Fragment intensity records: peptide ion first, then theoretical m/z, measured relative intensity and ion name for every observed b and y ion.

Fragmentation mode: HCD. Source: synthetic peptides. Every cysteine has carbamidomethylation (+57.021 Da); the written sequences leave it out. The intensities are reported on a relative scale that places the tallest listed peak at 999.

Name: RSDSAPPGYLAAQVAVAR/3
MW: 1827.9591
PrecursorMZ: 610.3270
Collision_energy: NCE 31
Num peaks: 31
175.119 100 y1
246.156 120 y2
307.648 100 b6^2
345.224 180 y3
356.175 60 b7^2
359.167 20 b3
384.685 120 b8^2
416.262 460 y4
446.199 20 b4
466.217 470 b9^2
515.330 450 y5
517.237 569 b5
522.759 340 b10^2
558.278 180 b11^2
593.796 50 b12^2
614.289 60 b6
643.389 500 y6
656.872 120 y13^2
707.360 50 b14^2
714.426 749 y7
768.363 719 b8
785.463 879 y8
793.420 20 y16^2
898.547 230 y9
931.427 999 b9
1044.511 140 b10
1061.610 20 y10
1115.548 80 b11
1118.632 60 y11
1186.585 50 b12
1215.684 80 y12

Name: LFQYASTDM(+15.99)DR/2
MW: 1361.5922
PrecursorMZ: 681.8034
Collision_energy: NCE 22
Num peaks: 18
175.119 50 y1
261.160 370 b2
290.146 40 y2
389.218 649 b3
406.166 30 y7^2
437.181 60 y3
551.727 849 y9^2
552.208 210 y4
552.282 110 b4
623.319 290 b5
625.261 260 y10^2
653.256 230 y5
710.351 60 b6
740.288 869 y6
811.325 729 y7
974.388 999 y8
1102.447 410 y9
1249.515 30 y10

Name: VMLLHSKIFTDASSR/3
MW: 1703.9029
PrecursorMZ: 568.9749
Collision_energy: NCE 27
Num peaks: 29
175.119 110 y1
231.116 450 b2
262.151 30 y2
318.651 20 y6^2
344.200 270 b3
349.183 80 y3
392.185 70 y7^2
405.239 30 b7^2
420.220 230 y4
457.284 40 b4
461.781 70 b8^2
512.775 60 y9^2
535.247 260 y5
535.315 80 b9^2
556.291 220 y10^2
585.839 40 b10^2
594.343 30 b5
624.820 889 y11^2
636.295 450 y6
643.352 50 b11^2
681.375 539 b6
737.904 999 y13^2
783.363 300 y7
803.424 410 y14^2
809.470 90 b7
896.447 130 y8
922.554 50 b8
1024.542 30 y9
1111.574 70 y10

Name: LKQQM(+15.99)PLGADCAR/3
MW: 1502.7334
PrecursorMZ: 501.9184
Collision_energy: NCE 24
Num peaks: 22
242.186 30 b2
296.629 10 y5^2
323.173 110 b5^2
325.140 20 y6^2
370.245 20 b3
371.699 110 b6^2
406.187 50 y3
428.241 100 b7^2
430.208 240 y8^2
456.752 20 b8^2
498.303 30 b4
503.726 50 y9^2
521.214 110 y4
592.251 100 y5
631.784 20 y11^2
645.339 170 b5
649.272 999 y6
695.832 70 y12^2
742.392 20 b6
762.356 50 y7
855.476 10 b7
859.409 110 y8

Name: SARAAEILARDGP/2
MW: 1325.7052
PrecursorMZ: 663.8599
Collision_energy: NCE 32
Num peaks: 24
116.071 140 y1
159.076 90 b2
173.092 130 y2
288.119 50 y3
315.178 200 b3
386.215 40 b4
406.735 10 b8^2
444.220 60 y4
457.252 30 b5
515.257 110 y5
520.304 200 b10^2
577.817 999 b11^2
584.825 70 y11^2
586.294 220 b6
606.328 120 b12^2
620.344 40 y12^2
628.341 170 y6
699.378 150 b7
741.425 250 y7
812.462 140 b8
870.468 130 y8
883.500 130 b9
941.505 160 y9
1012.542 260 y10

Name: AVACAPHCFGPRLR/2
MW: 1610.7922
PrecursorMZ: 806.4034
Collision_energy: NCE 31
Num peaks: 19
171.113 421 b2
175.119 957 y1
242.150 200 b3
288.203 147 y2
402.181 158 b4
473.218 263 b5
541.357 126 y4
570.298 999 y9^2
598.378 158 y5
605.817 442 y10^2
685.832 200 y11^2
707.329 168 b7
721.351 589 y12^2
745.447 158 y6
867.360 147 b8
1139.589 410 y9
1210.626 105 y10
1324.604 179 b12
1437.688 147 b13

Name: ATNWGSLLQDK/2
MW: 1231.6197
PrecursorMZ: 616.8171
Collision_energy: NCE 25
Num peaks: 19
147.113 30 y1
173.092 160 b2
262.140 130 y2
287.135 230 b3
390.198 130 y3
473.214 110 b4
473.753 50 y8^2
503.282 140 y4
530.236 30 b5
530.775 250 y9^2
581.299 70 y10^2
616.366 110 y5
703.398 180 y6
730.352 20 b7
760.420 999 y7
843.436 20 b8
946.499 410 y8
971.495 10 b9
1060.542 230 y9

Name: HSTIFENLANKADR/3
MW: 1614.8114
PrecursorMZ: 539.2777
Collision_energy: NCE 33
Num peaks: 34
175.119 539 y1
225.098 450 b2
245.143 40 y4^2
290.146 80 y2
293.653 70 b5^2
302.164 160 y5^2
326.146 90 b3
337.683 190 y6^2
358.174 90 b6^2
361.183 440 y3
394.225 140 y7^2
415.196 70 b7^2
439.230 400 b4
451.246 150 y8^2
471.738 50 b8^2
489.278 250 y4
507.256 40 b9^2
515.767 70 y9^2
586.298 480 b5
589.302 250 y10^2
603.321 859 y5
645.844 100 y11^2
674.358 999 y6
696.367 140 y12^2
715.341 320 b6
721.357 20 b13^2
739.884 220 y13^2
787.442 190 y7
829.384 500 b7
901.485 200 y8
942.468 50 b8
1013.505 60 b9
1030.528 130 y9
1177.596 140 y10

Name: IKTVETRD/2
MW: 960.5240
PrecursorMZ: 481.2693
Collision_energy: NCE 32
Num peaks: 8
242.186 110 b2
343.234 20 b3
391.194 120 y3
424.727 190 y7^2
520.236 80 y4
619.305 200 y5
720.352 999 y6
848.447 70 y7

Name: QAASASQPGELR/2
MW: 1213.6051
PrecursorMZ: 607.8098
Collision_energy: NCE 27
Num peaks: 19
175.119 40 y1
200.103 240 b2
271.140 170 b3
288.203 120 y2
358.172 50 b4
417.246 10 y3
429.209 40 b5
472.743 20 y9^2
474.267 30 y4
508.262 30 y10^2
516.241 30 b6
571.320 999 y5
644.300 40 b7
699.378 170 y6
786.410 519 y7
857.448 250 y8
944.480 330 y9
1015.517 410 y10
1086.554 50 y11

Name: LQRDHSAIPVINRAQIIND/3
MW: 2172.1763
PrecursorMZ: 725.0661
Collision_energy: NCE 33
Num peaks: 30
134.045 70 y1
242.150 20 b2
248.088 380 y2
325.672 130 b5^2
361.172 80 y3
369.188 470 b6^2
398.251 20 b3
404.707 999 b7^2
461.249 450 b8^2
509.775 80 b9^2
513.278 90 b4
559.309 40 b10^2
602.314 10 y5
626.854 20 y11^2
650.337 70 b5
737.369 40 b6
750.923 70 b13^2
762.431 30 y14^2
786.442 40 b14^2
808.406 350 b7
829.453 40 y7
850.471 370 b15^2
907.013 380 b16^2
921.490 569 b8
943.496 100 y8
963.555 230 b17^2
1056.580 190 y9
1117.611 20 b10
1155.648 70 y10
1252.701 609 y11

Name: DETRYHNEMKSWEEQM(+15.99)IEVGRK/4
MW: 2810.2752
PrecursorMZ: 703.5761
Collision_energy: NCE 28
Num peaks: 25
147.113 125 y1
351.219 125 y6^2
360.235 250 y3
401.678 83 b6^2
424.737 125 y7^2
458.699 83 b7^2
459.304 375 y4
523.220 375 b8^2
553.287 83 y9^2
588.346 999 y5
588.741 125 b9^2
612.593 83 b14^3
652.788 208 b10^2
655.279 291 b15^3
665.289 83 b5
696.304 83 b11^2
701.430 583 y6
754.364 166 y12^2
802.348 125 b6
818.412 166 y13^2
848.466 250 y7
853.865 208 b13^2
918.386 333 b14^2
982.416 333 b15^2
1055.933 250 b16^2

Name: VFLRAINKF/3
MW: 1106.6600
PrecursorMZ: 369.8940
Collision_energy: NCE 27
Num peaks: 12
166.086 160 y1
247.144 50 b2
261.158 40 y4^2
294.181 120 y2
374.727 20 y6^2
408.224 40 y3
431.269 839 y7^2
504.803 999 y8^2
592.345 20 y5
748.446 40 y6
814.493 20 b7
861.531 40 y7

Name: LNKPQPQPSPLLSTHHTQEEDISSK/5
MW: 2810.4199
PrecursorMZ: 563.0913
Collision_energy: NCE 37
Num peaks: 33
147.113 392 y1
228.134 285 b2
234.145 589 y2
291.174 36 b5^2
321.177 999 y3
339.700 143 b6^2
356.229 36 b3
403.730 303 b7^2
434.261 589 y4
453.282 71 b4
495.772 89 b9^2
544.298 36 b10^2
549.288 321 y5
581.341 410 b5
587.273 232 y10^2
607.971 125 y16^3
655.802 196 y11^2
678.330 196 y6
706.326 125 y12^2
749.842 500 y13^2
806.384 589 y14^2
807.373 392 y7
862.926 232 y15^2
911.453 410 y16^2
935.432 143 y8
954.969 89 y17^2
990.537 71 b9
1003.495 143 y18^2
1036.479 392 y9
1173.538 357 y10
1310.597 71 y11
1498.677 71 y13
1611.761 36 y14